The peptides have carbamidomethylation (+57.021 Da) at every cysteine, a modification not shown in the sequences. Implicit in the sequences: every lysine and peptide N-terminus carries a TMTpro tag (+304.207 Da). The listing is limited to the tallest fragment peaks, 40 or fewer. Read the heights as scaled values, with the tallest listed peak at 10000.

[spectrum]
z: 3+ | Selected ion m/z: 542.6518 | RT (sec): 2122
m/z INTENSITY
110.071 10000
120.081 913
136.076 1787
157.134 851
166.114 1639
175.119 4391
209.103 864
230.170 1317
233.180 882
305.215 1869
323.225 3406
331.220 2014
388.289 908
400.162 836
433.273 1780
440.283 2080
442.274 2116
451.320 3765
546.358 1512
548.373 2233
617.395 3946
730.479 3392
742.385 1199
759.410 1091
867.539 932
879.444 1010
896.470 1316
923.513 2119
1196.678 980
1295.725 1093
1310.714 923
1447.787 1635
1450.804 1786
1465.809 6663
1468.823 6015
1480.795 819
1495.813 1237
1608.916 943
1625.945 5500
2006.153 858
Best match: QIALHAELDRR, probability 99%
Calculated mass: 1624.9334 Da
Mass error: +0.1 ppm
Measured neutral mass: 1624.934 Da
Order taken from the database: A6-D9
Labelled peaks: {"imm H": 110.07, "parent": 1625.95, "y1": 175.12, "b3": 617.40, "b4": 730.48, "y2": 331.22, "whole tag": 305.22, "b1": 433.27, "y2 2+": 166.11, "b2": 546.36, "y7": 896.47, "y6-NH3": 742.39, "b9": 1295.73, "y6": 759.41, "y7-NH3": 879.44, "b5": 867.54}

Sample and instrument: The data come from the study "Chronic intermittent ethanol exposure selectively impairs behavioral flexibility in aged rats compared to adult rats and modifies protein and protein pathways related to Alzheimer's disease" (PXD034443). Material from Rattus norvegicus was analysed. Sample details: material: hippocampus; time: aged (70 weeks old at start); tmt mix: ethanol gavage and water gavage rats; fraction: 1. Cleavage enzyme: trypsin. Data acquired on Q Exactive HF.